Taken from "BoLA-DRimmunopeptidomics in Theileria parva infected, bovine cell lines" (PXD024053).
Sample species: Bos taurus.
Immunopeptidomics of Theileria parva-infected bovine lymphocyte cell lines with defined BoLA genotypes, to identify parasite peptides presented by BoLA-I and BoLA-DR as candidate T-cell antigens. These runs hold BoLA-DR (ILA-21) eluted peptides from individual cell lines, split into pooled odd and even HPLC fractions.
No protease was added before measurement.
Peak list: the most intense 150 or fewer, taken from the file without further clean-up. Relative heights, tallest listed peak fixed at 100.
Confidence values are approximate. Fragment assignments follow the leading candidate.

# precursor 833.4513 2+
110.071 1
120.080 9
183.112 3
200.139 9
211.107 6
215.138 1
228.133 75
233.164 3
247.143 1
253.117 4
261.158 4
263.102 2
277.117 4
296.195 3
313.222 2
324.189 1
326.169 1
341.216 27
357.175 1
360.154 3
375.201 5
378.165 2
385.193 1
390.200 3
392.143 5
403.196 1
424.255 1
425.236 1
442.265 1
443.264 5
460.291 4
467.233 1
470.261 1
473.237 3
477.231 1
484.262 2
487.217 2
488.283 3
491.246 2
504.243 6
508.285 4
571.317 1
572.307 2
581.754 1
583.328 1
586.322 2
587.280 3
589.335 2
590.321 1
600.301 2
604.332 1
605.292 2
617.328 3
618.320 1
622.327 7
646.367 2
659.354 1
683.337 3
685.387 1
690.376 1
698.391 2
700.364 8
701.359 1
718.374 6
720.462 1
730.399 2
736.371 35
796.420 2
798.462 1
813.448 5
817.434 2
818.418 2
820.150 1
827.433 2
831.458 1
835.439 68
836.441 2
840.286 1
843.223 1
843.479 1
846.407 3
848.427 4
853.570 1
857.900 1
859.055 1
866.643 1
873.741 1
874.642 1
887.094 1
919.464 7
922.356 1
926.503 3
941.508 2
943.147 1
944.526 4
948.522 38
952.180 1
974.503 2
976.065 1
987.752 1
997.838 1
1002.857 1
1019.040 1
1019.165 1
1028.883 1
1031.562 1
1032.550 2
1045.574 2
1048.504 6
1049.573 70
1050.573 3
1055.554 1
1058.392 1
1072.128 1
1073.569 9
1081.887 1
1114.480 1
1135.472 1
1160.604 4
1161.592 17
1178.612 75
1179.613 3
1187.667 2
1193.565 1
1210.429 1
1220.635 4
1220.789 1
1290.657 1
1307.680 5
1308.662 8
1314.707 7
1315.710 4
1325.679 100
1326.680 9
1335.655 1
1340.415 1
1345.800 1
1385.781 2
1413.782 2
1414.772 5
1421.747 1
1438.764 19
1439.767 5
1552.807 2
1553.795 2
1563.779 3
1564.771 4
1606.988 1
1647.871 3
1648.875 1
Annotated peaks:
y2 +FS	253.117
y4 +RV	508.285
y5 +N	622.327
y6 +N	736.371
y7 +V	835.439
y8 +I	948.522
y9 +T	1049.573
y10 +E	1178.612
y11 +F	1325.679
y12 +I	1438.764
y13 +N	1552.807
b2 +LN	228.133
b3 +I	341.216
b4 +F	488.283
b5 +E	617.328
b6 +T	718.374
b7 +I	831.458
b11	1314.707
b12 +V	1413.782
y7-H2O	817.434
y7-NH3	818.418
y9-H2O	1031.562
y9-NH3	1032.550
y10-H2O	1160.604
y10-NH3	1161.592
y11-H2O	1307.680
y11-NH3	1308.662
y12-NH3	1421.747
b2-NH3	211.107
b3-NH3	324.189
b5-NH3	600.301
b6-H2O	700.364
b7-H2O	813.448
b12-H2O²⁺	698.391
a2	200.139
a3	313.222
a4	460.291
a5	589.335
a6	690.376
a12	1385.781
TI internal	215.138
IF-CO internal	233.164
VF internal	247.143
IF internal	261.158
FE internal	277.117
FET-H2O internal	360.154
NIF internal	375.201
FET internal	378.165
NNR internal	385.193
IFE internal	390.200
VNNR internal	484.262
IFET internal	491.246
NIFE internal	504.243
immonium F	120.080
y7 iso1	836.441
y9 iso1	1050.573
y10 iso1	1179.613
b11 iso1	1315.710
y11 iso1	1326.680
y12 iso1	1439.767
Peptide call: LNIFETIVNNRVFS (almost certain, 99%)
Modifications: none
Calculated monoisotopic mass: 1664.8886 Da
Mass error: -0.3 ppm
Protein match: G protein subunit alpha 13 (GNA13, G5E6P3)
Location: 269-282
Precursor neutral mass: 1664.888 Da
Order taken from the database: F13-S14
Likely interfering peptide: FDEILEASDGIMVAR (2+, m/z 833.41): b2 263.102, b3 392.143, y6 646.367, y8 848.427, y9 919.464, y10 1048.504